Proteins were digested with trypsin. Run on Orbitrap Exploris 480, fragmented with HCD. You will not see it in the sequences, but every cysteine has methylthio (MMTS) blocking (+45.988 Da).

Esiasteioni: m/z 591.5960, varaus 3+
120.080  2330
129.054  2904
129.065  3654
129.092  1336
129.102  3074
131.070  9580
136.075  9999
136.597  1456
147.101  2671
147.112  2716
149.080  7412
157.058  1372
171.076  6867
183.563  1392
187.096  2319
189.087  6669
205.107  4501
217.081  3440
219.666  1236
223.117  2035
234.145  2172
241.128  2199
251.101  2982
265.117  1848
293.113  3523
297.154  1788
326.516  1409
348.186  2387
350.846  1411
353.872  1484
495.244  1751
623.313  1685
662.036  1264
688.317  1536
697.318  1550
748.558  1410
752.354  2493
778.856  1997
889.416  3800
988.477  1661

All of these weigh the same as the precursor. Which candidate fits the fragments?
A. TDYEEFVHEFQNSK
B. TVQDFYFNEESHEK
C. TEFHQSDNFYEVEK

Candidate A, TDYEEFVHEFQNSK.

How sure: secure
Peak assignments:
Imm-F 120.08
y1-H2O 129.10
Imm-Y 136.08
y1 147.11
a2 189.09
b2 217.08
y2 234.15
y3 348.19
y5 623.31
y11-H2O++ 688.32
y11++ 697.32
y6 752.35
y12++ 778.86
y7 889.42
y8 988.48